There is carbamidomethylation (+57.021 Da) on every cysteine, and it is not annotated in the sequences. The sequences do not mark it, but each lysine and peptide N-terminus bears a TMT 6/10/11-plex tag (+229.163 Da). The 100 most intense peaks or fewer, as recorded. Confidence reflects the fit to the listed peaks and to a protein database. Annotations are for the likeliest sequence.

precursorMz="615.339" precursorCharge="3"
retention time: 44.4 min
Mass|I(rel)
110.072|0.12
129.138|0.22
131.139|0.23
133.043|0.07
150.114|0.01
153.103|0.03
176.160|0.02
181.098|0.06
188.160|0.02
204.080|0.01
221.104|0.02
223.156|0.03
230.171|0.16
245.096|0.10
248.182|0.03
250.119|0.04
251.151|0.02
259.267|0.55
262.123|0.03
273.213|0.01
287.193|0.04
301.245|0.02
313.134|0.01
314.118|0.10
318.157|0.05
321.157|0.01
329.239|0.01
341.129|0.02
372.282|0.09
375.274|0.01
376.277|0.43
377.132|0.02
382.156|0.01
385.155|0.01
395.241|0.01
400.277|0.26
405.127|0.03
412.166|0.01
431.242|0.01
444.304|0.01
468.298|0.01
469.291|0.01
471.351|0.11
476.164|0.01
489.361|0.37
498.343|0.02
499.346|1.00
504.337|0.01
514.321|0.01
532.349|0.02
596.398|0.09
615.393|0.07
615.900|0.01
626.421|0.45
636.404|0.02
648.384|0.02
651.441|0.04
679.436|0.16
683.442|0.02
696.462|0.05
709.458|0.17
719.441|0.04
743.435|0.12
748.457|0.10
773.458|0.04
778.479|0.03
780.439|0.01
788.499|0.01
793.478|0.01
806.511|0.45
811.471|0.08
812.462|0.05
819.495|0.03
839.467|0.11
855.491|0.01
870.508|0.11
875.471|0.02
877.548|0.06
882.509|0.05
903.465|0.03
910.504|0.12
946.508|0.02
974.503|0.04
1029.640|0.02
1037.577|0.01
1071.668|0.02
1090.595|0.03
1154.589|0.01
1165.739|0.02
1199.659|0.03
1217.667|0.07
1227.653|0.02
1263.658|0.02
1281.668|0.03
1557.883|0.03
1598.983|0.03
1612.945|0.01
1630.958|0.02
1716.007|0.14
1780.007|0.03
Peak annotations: 499.346 b3, 806.511 y5-CH4SO, 626.421 y3, 376.277 y1, 489.361 y2, 400.277 b2, 131.139 tag reporter, 129.138 tag reporter, 709.458 y4-CH4SO, 679.436 b5-CH4SO, 230.171 whole tag, 743.435 b5, 110.072 H immonium, 910.504 b7-CH4SO, 471.351 a3, 839.467 b6-CH4SO, 870.508 y5, 245.096 int. PM[+15.9949], 596.398 b4, 372.282 a2, 133.043 C(cam) immonium, 877.548 y6-CH4SO, 974.503 b7, 287.193 b1, 773.458 y4, 405.127 int. PM[+15.9949]C, 223.156 int. HI-CO, 903.465 b6, 1281.668 y9-CH4SO, 251.151 int. HI, 875.471 a6, 946.508 a7, 1037.577 y7-CH4SO, 382.156 int. PM[+15.9949]H, 1154.589 b9-CH4SO, 476.164 int. PM[+15.9949]CA
Match: GIVPM[+15.9949]CAPM[+15.9949]HIK, 0.99
Explained intensity: 69%; Cleavages seen: 11 of 11; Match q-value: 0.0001

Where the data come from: organism=Bacillus subtilis PY79. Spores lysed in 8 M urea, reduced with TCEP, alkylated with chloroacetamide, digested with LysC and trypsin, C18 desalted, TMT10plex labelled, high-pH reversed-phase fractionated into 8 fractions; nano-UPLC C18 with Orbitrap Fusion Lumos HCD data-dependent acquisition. Sample details: strain: PY79; material: mature spores; extract: high pH reversed-phase peptide fraction; fraction: 6. Peptides were produced with trypsin as the protease.